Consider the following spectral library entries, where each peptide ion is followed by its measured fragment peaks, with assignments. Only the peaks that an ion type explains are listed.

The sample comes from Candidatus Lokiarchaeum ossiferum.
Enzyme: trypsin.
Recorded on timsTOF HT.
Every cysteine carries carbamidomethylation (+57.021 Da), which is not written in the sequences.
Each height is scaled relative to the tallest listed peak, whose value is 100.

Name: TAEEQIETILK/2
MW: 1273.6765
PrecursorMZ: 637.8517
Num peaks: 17
302.135 39 b3
373.283 36 y3
413.753 13 y7-H2O^2+
431.173 14 b4
457.293 15 y4-NH3
474.328 31 y4
551.807 34 y9^2+
559.239 20 b5
603.371 91 y5
629.343 15 parent-NH3^2+
672.312 19 b6
716.451 12 y6
783.353 12 b7-H2O
844.515 85 y7
973.552 100 y8
1085.581 14 y9-NH3
1102.592 79 y9
Reliability: 99%

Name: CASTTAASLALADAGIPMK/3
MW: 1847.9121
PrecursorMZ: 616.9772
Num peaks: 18
272.158 9 int ASL
375.204 100 y3
458.255 31 y9^2+
488.293 21 y4
545.306 23 y5
592.235 24 b6
663.277 24 b7
722.312 19 a8
731.365 71 y7
732.294 49 b8-H2O
750.299 19 b8
802.415 27 y8
845.384 16 b9-H2O
863.393 21 b9
915.493 34 y9
916.412 23 b10-H2O
934.436 13 b10
986.534 17 y10
Reliability: 99%

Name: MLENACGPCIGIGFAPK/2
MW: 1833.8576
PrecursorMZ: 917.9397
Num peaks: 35
244.162 24 y2
245.129 10 b2
315.199 35 y3
374.175 19 b3
428.213 5 int LENA
488.212 23 b4
519.295 67 y5
542.229 13 b5-NH3
559.259 68 b5
632.369 16 y6
638.814 8 y12^2+
689.397 100 y7
691.293 12 a6
701.268 6 b6-H2O
702.262 10 b6-NH3
719.285 40 b6
731.355 18 y14^2+
731.855 20 y14^2+ 13C
759.281 24 b7-NH3
776.304 6 b7
787.363 5 y15-NH3^2+
795.877 9 y15^2+
802.486 6 y8
908.941 21 parent-H2O^2+
909.424 41 parent-NH3^2+
1059.566 28 y10
1060.572 37 y10 13C
1116.590 79 y11
1129.444 8 b10-NH3
1146.480 10 b10
1203.508 5 b11
1204.520 5 b11 13C
1276.629 53 y12
1316.577 11 b12
1347.665 7 y13
Reliability: 99%

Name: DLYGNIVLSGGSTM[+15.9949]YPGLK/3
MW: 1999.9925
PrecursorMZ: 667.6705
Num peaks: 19
317.214 11 y3
384.224 16 int GNIV
414.264 25 y4
504.735 11 y10-H2O^2+
557.259 15 y11^2+
577.337 22 y5
613.812 44 y12^2+
648.338 24 a6
676.327 100 b6
724.374 26 y6
747.408 10 a7
775.395 21 b7
825.425 17 y7
886.948 11 y17^2+
888.472 12 b8
969.471 18 y9
1026.497 43 y10
1113.526 25 y11
1226.601 14 y12
Reliability: 99%